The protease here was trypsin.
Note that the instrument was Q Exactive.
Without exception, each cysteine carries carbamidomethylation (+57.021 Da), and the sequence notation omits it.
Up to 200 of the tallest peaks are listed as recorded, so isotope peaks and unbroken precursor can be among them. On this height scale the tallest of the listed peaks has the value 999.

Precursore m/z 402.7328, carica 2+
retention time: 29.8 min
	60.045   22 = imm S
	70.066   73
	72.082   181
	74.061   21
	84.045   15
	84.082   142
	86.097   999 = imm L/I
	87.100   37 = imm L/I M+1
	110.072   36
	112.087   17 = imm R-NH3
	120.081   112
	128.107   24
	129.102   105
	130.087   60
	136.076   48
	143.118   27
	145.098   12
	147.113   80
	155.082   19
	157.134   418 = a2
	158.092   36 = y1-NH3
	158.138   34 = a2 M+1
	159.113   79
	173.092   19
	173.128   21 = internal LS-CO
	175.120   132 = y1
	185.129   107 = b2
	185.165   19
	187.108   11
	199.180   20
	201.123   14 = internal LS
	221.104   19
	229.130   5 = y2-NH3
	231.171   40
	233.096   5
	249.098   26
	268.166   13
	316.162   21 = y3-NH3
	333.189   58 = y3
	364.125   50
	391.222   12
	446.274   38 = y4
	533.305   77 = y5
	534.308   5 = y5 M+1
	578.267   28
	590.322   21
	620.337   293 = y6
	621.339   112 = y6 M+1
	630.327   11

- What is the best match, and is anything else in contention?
  ALSSLSAR
Match probability: 98%